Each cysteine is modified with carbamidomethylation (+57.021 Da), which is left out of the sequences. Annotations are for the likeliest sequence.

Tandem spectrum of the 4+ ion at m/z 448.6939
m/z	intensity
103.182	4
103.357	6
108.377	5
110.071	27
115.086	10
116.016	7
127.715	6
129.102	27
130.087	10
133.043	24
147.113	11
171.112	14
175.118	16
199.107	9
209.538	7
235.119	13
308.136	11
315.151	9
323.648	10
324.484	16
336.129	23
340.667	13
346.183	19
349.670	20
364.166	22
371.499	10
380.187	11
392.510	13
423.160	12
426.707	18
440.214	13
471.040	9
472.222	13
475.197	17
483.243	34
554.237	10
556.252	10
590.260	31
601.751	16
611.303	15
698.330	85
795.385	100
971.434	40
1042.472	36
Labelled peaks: 147.113 = y1, 364.166 = y3, 590.260 = y5, 336.129 = b3, 423.160 = b4, 971.434 = b9, 324.484 = b9+++, 1042.472 = b10, 601.751 = b11++, 129.102 = y1-H2O, 130.087 = y1-NH3, 475.197 = y4-H2O, 308.136 = a3, 110.071 = H immonium, 133.043 = C(cam) immonium
Sequence: [Gln->pyro-Glu]-QSHSGEKPHACPECGK
Match confidence: fairly confident, 90%
Molecular formula: C72H110N24O26S2 | Explained intensity: 39% | Backbone bonds with an ion: 7 of 15 | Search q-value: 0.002 | Measured neutral mass: 1790.746 Da

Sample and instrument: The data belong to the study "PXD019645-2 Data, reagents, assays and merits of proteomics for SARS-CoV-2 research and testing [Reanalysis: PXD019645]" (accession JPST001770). The peptides result from digestion with trypsin. Tandem mass spectra were obtained on Orbitrap Fusion Lumos.